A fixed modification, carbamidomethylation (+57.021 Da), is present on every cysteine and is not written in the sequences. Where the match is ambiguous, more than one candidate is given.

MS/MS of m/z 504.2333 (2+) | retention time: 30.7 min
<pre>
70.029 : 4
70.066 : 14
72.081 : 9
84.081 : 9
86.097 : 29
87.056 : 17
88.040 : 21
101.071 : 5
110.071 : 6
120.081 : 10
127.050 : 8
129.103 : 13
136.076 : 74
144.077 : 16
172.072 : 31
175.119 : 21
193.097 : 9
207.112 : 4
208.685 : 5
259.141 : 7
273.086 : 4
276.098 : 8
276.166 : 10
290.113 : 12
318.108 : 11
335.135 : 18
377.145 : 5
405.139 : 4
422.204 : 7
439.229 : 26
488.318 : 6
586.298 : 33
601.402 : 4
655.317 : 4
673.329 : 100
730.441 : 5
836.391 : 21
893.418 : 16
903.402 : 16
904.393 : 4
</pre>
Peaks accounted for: [(87.056, "a1+"), (120.081, "imm F"), (136.076, "imm Y"), (144.077, "a2+"), (172.072, "b2+"), (175.119, "y1+"), (259.141, "y2-NH3+"), (276.166, "y2+"), (318.108, "b3-NH3+"), (335.135, "b3+"), (405.139, "b4-NH3+"), (422.204, "y3-NH3+"), (439.229, "y3+"), (586.298, "y4+"), (655.317, "y5-H2O+"), (673.329, "y5+"), (836.391, "y6+"), (893.418, "y7+")]
Suggested sequence: NGYSFYTR
Estimated confidence: secure, 99%
Formula: C46H62N12O14 | Explained intensity: 68% | Backbone bonds with an ion: 7 of 7 | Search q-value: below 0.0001 | From protein: Diguanylate cyclase (WT26_01435, A0A1B4PLD6) | Position in protein: 422-429 | Neutral mass: 1006.452 Da | Residues the ladder does not order: none

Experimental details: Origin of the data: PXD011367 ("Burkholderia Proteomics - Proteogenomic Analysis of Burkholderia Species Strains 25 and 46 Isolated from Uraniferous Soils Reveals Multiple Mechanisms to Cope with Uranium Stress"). Organism(s): Burkholderia sp. H5.7(2011). The sample: strain: SRS-46; genome: SAMN08567954; material: cells; treatment: uranyl nitrate; dose: 1000 µM uranium; time: 1 day; medium: 4 M medium with 0.04% yeast extract. Cleaved with trypsin. Spectra were acquired on Q Exactive.